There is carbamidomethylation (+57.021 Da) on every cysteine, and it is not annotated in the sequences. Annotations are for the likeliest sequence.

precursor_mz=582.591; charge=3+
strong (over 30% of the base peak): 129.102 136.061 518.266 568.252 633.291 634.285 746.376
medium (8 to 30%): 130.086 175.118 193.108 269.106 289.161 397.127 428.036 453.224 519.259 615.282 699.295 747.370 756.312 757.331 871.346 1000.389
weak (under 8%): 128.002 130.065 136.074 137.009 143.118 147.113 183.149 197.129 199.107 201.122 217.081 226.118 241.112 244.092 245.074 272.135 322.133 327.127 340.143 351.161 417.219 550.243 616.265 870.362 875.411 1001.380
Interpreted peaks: y1+ = 175.118; y2+ = 289.161; y3+ = 417.219; y4+ = 518.266; y5+ = 633.291; y6+ = 746.376; y7+ = 875.411; b2+ = 269.106; b3+ = 340.143; b4+ = 453.224; b5+ = 568.252; b6+ = 699.295; b7+ = 756.312; b8+ = 871.346; b9+ = 1000.389; y2-NH3+ = 272.135; y5-H2O+ = 615.282; y5-NH3+ = 616.265; b3-H2O+ = 322.133; b5-H2O+ = 550.243; a2+ = 241.112; internal DT = 217.081; internal N(deam)E = 245.074
Best candidate: HMALDMGN(deam)EIDTQNR
Estimated probability: 90%
Runners-up: none in contention
Modified residues: deamidation on N8 | Monoisotopic mass: 1744.7509 Da | Explained intensity: 59% | Bonds covered: 13 of 14 | Precursor neutral mass: 1744.751 Da | Order not shown by the fragments: H1-M2

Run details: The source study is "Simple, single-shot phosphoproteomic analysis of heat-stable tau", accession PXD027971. The study's record names Macaca mulatta and Rattus norvegicus. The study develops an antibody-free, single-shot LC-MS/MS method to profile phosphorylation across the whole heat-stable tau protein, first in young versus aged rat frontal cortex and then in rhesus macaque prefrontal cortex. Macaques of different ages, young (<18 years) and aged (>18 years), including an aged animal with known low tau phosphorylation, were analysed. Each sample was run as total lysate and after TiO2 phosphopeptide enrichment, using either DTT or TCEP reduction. The sample: material: dorsolateral prefrontal cortex; time: 19.5 years of age; age group: aged, low tau phosphorylation; extract: heat-stable fraction, TiO2 phosphopeptide enrichment. Digestion was done with trypsin. Mass spectrometer used: Q Exactive.